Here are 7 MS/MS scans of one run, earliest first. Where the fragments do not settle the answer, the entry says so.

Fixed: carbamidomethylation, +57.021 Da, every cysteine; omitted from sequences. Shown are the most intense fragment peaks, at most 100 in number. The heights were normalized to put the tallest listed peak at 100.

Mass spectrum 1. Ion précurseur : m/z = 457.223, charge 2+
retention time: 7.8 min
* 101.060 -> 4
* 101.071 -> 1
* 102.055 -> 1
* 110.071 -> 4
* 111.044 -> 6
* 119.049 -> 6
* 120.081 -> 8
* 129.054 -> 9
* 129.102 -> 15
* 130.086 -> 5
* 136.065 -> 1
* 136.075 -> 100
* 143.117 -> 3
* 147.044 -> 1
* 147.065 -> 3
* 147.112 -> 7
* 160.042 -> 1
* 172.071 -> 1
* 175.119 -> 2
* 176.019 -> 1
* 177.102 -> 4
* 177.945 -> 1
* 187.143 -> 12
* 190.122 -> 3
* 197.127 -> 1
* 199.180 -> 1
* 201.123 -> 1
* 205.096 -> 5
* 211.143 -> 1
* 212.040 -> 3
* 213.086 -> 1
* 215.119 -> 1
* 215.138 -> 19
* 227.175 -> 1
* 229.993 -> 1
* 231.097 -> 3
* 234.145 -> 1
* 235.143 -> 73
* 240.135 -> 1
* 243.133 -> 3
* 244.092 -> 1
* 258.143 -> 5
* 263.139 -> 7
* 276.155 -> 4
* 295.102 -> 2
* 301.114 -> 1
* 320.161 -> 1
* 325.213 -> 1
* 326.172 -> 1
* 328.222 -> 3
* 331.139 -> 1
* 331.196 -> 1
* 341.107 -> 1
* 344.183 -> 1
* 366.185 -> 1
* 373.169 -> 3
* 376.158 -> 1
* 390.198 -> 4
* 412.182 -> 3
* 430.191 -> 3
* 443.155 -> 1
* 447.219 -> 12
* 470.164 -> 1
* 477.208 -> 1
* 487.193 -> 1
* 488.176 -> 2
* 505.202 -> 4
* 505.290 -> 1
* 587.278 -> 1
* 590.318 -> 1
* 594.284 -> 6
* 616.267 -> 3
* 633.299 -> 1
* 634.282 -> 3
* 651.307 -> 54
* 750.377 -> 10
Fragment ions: 136.075 imm(Y); 235.143 a2; 651.307 y6; 129.102 y1-H2O; 447.219 y4; 750.377 y7; 120.081 imm(F); 263.139 b2; 147.112 y1; 594.284 y5; 130.086 y1-NH3; 258.143 y2-H2O; 205.096 internal GF; 276.155 y2; 390.198 y3; 177.102 internal GF-CO; 634.282 y6-NH3; 430.191 y4-NH3; 373.169 y3-NH3; 320.161 b3; 376.158 internal GFGN; 633.299 y6-H2O; 102.055 imm(E); 301.114 internal GNE; 244.092 internal NE; 172.071 internal GN
Interpretation: YVGFGNEK
Match confidence: 99%
Alternatives: none
Taxon: Dictyostelium discoideum; Stretches of unproven order: none

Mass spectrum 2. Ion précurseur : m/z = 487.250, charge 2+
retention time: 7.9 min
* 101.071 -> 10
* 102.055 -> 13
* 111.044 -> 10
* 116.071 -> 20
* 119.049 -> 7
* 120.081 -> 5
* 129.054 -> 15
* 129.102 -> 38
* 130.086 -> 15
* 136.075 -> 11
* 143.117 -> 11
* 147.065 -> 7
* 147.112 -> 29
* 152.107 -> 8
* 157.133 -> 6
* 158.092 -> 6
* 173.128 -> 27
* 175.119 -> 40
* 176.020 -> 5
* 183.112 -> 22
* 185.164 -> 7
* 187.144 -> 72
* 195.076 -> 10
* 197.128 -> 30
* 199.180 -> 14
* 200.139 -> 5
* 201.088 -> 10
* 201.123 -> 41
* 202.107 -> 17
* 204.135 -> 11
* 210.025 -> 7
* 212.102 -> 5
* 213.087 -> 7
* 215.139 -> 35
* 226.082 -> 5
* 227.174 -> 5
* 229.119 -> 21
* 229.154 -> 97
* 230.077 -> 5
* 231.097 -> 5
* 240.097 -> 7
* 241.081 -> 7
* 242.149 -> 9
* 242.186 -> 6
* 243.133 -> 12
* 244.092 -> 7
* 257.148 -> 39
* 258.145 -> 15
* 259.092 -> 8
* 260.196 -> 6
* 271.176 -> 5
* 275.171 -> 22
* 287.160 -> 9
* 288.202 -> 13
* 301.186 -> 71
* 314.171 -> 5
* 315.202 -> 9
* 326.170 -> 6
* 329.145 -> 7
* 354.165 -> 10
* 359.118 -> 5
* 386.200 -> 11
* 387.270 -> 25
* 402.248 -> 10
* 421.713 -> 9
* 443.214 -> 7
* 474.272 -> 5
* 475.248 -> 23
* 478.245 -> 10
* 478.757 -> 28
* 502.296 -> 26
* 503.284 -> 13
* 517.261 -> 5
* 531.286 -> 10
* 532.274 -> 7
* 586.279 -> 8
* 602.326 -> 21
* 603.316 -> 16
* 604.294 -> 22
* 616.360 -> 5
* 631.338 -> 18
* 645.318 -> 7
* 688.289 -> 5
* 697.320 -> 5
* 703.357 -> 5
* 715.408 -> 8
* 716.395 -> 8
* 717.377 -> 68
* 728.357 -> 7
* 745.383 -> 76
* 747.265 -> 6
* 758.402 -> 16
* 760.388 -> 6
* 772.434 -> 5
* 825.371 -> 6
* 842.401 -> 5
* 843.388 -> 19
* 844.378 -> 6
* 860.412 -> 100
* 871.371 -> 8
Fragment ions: 860.412 y7; 745.383 y6; 201.123 a2; 175.119 y1; 502.296 y4; 387.270 y3; 229.119 b2; 843.388 y7-NH3; 631.338 y5; 102.055 imm(E); 288.202 y2; 478.245 precursor-H2O(2+); 728.357 y6-NH3; 158.092 y1-NH3; 842.401 y7-H2O; 359.118 internal DNE; 271.176 y2-NH3
Interpretation: IDNEDVIR
Match confidence: 99%
Alternatives: none
Taxon: Dictyostelium discoideum; Stretches of unproven order: none

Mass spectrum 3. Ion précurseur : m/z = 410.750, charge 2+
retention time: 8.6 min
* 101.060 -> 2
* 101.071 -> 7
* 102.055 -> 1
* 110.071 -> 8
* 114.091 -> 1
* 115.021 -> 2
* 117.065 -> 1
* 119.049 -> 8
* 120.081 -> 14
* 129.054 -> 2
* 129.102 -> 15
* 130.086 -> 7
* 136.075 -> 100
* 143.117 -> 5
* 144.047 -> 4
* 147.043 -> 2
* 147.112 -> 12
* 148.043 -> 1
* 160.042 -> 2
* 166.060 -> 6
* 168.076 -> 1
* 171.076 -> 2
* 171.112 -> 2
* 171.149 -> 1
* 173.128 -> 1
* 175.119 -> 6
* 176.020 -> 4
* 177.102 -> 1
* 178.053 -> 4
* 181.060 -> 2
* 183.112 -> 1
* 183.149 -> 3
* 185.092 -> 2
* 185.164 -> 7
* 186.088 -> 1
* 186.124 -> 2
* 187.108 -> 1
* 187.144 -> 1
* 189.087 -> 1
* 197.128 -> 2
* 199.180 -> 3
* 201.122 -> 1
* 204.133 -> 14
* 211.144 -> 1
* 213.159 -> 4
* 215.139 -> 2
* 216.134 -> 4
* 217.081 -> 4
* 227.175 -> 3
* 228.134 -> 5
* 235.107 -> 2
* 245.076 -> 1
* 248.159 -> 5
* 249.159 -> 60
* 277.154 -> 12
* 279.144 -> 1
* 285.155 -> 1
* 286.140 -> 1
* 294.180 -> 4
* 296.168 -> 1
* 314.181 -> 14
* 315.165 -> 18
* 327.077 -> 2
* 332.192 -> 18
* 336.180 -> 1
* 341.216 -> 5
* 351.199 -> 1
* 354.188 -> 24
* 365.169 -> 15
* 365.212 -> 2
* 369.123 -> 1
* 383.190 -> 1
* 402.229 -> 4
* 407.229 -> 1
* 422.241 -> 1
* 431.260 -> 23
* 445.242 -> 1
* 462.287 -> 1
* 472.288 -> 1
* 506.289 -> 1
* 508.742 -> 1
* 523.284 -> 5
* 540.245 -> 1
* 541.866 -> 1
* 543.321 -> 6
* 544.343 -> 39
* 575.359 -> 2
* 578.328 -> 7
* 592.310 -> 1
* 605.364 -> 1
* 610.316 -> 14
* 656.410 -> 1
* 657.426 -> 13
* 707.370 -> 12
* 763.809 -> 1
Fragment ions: 136.075 imm(Y); 249.159 a2; 544.343 y5; 431.260 y4; 332.192 y3; 315.165 y3-NH3; 129.102 y1-H2O; 204.133 y2; 314.181 y3-H2O; 657.426 y6; 277.154 b2; 147.112 y1; 130.086 y1-NH3; 101.071 imm(Q); 185.164 internal IV-CO; 228.134 internal VQ; 341.216 internal IVQ; 213.159 internal IV; 216.134 y4(2+); 199.180 internal LI-CO; 227.175 internal LI; 186.124 y2-H2O; 187.108 y2-NH3; 285.155 internal VQG; 186.088 internal QG
Interpretation: YLIVQGK
Match confidence: 95%
Alternatives: none
Stretches of unproven order: none

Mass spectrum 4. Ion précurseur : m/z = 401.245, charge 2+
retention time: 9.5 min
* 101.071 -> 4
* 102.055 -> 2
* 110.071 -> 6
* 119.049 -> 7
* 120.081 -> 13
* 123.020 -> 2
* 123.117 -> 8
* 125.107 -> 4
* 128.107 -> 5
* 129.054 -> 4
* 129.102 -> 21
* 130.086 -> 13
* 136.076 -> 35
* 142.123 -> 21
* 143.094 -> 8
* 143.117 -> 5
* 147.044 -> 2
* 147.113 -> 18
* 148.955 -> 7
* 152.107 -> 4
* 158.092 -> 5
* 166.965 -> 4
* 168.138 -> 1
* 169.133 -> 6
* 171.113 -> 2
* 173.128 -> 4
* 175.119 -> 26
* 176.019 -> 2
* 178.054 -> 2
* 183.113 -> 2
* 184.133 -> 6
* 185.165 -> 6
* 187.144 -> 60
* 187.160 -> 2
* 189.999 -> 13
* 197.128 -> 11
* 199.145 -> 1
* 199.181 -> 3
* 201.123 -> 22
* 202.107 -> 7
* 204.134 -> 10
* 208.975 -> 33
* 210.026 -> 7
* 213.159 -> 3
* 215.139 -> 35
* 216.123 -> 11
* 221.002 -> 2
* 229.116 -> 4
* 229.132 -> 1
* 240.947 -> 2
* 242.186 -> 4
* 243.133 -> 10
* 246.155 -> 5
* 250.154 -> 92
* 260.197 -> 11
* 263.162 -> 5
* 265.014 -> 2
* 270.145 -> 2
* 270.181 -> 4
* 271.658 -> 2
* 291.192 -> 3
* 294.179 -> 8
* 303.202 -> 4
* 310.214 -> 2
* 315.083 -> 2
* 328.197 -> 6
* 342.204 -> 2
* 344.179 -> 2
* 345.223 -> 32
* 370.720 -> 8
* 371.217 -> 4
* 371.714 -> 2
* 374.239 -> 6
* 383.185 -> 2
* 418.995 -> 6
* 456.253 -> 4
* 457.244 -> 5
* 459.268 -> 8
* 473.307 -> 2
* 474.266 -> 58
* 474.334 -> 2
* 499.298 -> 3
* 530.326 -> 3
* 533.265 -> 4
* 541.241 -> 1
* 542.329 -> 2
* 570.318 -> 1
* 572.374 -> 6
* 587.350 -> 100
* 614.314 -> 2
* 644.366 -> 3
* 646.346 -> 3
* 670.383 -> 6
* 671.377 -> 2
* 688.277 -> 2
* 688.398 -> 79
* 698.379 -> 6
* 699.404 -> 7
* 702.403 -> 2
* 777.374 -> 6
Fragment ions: 587.350 y5; 688.398 y6; 187.144 a2; 474.266 y4; 215.139 b2; 345.223 y3; 175.119 y1; 201.123 internal EV-CO; 197.128 b2-H2O; 243.133 internal IE; 294.179 y5(2+); 670.383 y6-H2O; 328.197 y3-NH3; 158.092 y1-NH3; 143.117 internal VA-CO; 246.155 y2; 457.244 y4-NH3; 229.116 internal EV; 456.253 y4-H2O; 344.179 internal TIE; 310.214 b3-H2O; 102.055 imm(E); 342.204 internal IEV; 671.377 y6-NH3; 171.113 internal VA; 570.318 y5-NH3; 229.132 y2-NH3
Interpretation: ITIEVAR
Match confidence: 95%
Alternatives: none
Taxon: Dictyostelium discoideum; Stretches of unproven order: none

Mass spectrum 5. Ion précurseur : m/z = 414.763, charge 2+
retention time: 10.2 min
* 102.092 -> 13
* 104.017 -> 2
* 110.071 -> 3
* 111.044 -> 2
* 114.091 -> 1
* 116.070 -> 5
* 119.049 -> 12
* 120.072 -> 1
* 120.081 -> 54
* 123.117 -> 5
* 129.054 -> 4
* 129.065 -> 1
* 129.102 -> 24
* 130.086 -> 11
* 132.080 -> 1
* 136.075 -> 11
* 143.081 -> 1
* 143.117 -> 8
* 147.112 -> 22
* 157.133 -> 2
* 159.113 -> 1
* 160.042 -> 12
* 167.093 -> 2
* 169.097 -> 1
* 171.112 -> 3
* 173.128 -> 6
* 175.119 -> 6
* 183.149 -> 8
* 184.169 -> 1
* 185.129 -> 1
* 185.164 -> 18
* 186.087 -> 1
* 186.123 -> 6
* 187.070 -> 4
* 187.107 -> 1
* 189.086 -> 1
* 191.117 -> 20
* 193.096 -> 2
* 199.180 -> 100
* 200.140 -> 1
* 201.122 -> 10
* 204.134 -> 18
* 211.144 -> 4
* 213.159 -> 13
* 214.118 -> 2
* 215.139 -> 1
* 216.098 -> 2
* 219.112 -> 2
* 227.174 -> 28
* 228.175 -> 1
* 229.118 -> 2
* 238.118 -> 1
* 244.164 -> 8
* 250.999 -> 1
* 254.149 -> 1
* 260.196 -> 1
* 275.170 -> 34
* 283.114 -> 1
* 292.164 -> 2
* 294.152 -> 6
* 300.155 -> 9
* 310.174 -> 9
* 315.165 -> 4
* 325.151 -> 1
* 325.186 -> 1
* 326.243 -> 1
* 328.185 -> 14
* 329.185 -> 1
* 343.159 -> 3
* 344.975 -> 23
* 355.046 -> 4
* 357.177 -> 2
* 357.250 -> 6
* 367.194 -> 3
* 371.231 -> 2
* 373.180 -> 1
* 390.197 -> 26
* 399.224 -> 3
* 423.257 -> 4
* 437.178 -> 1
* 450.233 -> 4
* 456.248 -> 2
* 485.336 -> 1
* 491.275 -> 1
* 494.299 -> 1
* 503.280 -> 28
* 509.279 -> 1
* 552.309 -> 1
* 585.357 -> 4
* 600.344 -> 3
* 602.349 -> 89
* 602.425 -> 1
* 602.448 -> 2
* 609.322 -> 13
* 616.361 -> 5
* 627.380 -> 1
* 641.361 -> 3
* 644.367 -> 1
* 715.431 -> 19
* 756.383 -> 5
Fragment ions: 199.180 a2; 602.349 y6; 275.170 y3; 503.280 y5; 227.174 b2; 390.197 y4; 129.102 y1-H2O; 147.112 y1; 715.431 y7; 204.134 y2; 185.164 internal IV-CO; 328.185 internal VLD; 213.159 internal IV; 130.086 y1-NH3; 201.122 internal LD-CO; 300.155 internal LDA; 186.123 y2-H2O; 187.070 internal DA; 399.224 internal VLDA; 357.177 internal LDAG; 229.118 internal LD; 326.243 b3; 187.107 y2-NH3; 129.065 internal AG
Interpretation: IIVLDAGK
Match confidence: 98%
Alternatives: none
Taxon: Dictyostelium discoideum; Stretches of unproven order: none

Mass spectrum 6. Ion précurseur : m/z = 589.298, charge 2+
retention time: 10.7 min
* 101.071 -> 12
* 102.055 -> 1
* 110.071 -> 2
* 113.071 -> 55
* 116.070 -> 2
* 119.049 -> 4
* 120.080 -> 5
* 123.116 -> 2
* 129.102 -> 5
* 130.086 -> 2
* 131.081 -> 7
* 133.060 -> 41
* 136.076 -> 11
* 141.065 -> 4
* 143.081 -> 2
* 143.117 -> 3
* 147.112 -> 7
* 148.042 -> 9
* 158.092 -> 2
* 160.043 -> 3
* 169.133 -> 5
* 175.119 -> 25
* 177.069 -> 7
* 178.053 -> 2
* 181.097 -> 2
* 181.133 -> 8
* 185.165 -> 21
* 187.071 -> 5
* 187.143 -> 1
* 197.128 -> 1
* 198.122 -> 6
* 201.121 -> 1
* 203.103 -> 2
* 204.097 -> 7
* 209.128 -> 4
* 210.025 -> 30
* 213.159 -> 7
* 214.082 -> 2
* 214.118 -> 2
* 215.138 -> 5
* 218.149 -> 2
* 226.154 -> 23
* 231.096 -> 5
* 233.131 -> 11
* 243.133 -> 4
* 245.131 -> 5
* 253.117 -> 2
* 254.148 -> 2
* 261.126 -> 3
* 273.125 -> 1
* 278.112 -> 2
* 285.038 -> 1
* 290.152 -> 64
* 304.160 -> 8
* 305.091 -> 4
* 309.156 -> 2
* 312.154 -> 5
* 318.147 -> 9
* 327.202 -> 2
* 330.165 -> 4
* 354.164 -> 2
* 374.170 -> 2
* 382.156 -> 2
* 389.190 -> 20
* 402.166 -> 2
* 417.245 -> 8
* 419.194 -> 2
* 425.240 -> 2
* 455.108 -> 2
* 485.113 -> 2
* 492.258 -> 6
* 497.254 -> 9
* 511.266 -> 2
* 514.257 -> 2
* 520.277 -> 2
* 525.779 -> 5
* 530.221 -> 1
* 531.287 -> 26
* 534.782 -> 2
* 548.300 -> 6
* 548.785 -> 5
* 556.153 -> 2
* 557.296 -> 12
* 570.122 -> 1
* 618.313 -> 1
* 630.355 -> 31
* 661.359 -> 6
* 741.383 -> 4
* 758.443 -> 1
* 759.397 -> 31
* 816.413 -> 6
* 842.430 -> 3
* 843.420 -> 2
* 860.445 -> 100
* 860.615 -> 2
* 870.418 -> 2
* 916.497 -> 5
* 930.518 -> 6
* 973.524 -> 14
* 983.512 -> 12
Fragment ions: none
Interpretation: none found

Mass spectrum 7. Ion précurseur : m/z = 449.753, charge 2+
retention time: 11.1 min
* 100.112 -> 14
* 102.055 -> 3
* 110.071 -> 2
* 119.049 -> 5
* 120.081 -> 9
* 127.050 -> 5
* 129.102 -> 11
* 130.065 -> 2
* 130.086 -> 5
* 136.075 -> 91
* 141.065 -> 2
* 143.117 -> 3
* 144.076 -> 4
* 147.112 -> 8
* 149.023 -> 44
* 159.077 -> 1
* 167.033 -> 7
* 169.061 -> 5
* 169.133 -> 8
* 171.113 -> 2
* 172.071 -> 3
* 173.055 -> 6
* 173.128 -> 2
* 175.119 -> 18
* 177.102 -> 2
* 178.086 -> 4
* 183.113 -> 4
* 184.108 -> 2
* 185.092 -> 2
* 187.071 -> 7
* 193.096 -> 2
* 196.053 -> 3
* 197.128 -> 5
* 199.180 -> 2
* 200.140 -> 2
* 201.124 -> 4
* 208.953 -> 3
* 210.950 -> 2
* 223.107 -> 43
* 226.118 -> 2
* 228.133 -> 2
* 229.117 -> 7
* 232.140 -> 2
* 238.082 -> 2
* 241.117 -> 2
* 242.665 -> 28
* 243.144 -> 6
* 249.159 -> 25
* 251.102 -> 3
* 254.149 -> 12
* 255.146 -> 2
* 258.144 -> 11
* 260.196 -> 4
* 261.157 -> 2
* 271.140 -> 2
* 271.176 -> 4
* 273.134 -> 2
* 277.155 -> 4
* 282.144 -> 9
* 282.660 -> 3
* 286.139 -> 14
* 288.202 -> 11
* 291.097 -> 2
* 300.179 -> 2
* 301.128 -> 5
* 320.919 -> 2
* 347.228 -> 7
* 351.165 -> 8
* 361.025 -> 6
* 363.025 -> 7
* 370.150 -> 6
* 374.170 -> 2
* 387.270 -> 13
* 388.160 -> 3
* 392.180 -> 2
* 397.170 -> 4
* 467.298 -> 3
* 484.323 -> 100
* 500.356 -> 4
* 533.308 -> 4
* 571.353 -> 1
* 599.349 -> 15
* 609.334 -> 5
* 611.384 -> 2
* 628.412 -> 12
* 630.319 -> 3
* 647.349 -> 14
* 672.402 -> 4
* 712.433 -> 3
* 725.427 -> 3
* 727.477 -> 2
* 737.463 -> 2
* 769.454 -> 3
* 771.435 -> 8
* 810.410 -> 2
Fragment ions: 484.323 y4; 242.665 y4(2+); 175.119 y1; 599.349 y5; 286.139 internal GLD; 387.270 y3; 288.202 y2; 282.144 b3-H2O; 187.071 b2; 169.061 b2-H2O; 397.170 b4-H2O; 271.176 y2-NH3; 769.454 y7; 467.298 y4-NH3; 102.055 a1; 712.433 y6; 300.179 y5(2+); 159.077 a2
Interpretation: EGLDPVLR
Match confidence: 99%
Alternatives: none
Taxon: Dictyostelium discoideum; Stretches of unproven order: none

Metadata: The study covers Dictyostelium discoideum and Salmonella enterica subsp. enterica serovar Typhimurium str. 14028S. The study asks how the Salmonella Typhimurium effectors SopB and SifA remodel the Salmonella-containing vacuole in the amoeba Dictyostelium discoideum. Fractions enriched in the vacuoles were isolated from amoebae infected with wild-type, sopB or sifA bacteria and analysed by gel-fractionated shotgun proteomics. Conditions of this sample: fraction: gel slice 1. The protease here was trypsin. The spectra come from Q Exactive, and fragmentation was by HCD.